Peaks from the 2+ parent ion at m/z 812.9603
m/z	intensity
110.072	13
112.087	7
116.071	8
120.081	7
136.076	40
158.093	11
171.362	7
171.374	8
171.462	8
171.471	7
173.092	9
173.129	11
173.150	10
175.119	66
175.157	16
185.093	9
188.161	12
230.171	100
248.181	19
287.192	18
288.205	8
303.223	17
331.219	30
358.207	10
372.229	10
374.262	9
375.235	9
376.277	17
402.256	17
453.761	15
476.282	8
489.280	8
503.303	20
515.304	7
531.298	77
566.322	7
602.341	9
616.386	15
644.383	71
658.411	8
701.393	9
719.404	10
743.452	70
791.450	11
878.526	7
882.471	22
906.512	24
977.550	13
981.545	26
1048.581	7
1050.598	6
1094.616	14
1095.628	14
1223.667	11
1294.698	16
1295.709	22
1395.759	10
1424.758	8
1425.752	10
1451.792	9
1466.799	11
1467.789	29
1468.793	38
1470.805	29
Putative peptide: (tmt)-TAEIVYAATTSLR
Confidence in the match: firm
Chemical formula: C69[13C]4H122N17[15N]O23 | Calculated mass: 1623.9035 Da | Error: +1.6 ppm | Intensity explained: 67% | Bonds covered: 12 of 12 | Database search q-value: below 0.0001 | Taxon: Homo sapiens | Measured neutral mass: 1623.906 Da | Stretches of unproven order: none
Identified fragments: 112.087 (Imm-R-NH3), 136.076 (Imm-Y), 158.093 (y1-NH3), 173.092 (int. AT), 175.119 (y1), 230.171 (whole tag), 288.205 (y2), 303.223 (a1), 331.219 (b1), 358.207 (y3-NH3), 374.262 (a2), 375.235 (y3), 402.256 (b2), 476.282 (y4), 503.303 (a3), 531.298 (b3), 616.386 (a4), 644.383 (b4), 701.393 (y7-H2O), 719.404 (y7), 743.452 (b5), 878.526 (a6), 882.471 (y8), 906.512 (b6), 977.550 (b7), 981.545 (y9), 1048.581 (b8), 1094.616 (y10), 1095.628 (y10 M+1), 1223.667 (y11), 1294.698 (y12), 1295.709 (y12 M+1)

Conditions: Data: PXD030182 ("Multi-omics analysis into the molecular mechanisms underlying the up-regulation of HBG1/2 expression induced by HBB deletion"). Derived from Homo sapiens. Digestion protease: trypsin. Spectra were acquired by HCD fragmentation; the instrument was LTQ Orbitrap.